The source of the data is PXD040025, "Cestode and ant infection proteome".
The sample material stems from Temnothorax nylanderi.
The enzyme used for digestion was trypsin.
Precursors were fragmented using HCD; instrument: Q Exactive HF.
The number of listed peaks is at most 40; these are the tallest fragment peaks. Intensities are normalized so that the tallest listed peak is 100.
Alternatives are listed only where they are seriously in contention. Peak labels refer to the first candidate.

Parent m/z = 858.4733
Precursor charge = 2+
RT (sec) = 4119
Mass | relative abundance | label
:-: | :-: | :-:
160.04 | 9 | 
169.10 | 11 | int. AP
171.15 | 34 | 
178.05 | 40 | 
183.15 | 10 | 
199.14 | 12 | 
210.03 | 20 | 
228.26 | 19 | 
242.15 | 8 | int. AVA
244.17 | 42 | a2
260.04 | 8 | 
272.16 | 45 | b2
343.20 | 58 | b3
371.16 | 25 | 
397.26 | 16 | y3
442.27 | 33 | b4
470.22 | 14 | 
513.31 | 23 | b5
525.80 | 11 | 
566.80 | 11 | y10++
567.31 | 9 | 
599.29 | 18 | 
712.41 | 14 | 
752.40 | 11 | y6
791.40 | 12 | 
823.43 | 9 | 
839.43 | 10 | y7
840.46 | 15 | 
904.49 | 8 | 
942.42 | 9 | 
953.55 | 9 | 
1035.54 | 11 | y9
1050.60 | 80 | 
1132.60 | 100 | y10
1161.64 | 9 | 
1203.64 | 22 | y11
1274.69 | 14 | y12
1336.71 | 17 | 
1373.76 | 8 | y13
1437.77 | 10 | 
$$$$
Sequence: [+57.0215]-TLAVAAPPVSPEEHLK
Estimated probability: 60%
Observed mass: 1714.932 Da